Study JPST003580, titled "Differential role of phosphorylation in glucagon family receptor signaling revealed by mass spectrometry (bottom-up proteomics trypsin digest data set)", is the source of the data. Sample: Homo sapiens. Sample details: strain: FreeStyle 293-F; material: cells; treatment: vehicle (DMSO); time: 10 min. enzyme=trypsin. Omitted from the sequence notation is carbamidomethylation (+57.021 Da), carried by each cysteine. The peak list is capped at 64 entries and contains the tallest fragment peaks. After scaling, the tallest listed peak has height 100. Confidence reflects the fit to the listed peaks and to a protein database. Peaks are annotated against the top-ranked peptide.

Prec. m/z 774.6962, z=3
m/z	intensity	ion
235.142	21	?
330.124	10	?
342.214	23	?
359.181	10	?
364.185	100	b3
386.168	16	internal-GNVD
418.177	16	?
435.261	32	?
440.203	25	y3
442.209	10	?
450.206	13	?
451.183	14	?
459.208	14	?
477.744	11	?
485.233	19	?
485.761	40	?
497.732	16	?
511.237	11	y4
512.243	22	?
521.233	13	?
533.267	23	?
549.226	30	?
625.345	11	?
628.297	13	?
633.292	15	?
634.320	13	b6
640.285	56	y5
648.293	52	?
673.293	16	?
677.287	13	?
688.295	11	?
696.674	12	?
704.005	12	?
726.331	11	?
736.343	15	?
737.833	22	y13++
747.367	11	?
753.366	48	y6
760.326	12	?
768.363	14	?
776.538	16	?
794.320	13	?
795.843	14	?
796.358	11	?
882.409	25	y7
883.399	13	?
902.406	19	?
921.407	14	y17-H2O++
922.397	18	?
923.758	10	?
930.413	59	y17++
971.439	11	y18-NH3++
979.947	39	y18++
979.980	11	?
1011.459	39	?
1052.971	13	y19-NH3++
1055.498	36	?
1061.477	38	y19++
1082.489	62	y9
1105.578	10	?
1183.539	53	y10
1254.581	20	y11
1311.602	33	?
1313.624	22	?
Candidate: SIYVGNVDYGATAEELEAHFH, 0.99
Modifications: none
Theoretical neutral mass: 2321.0600 Da
Mass error: +2.9 ppm
Specificity: one end was not made by the enzyme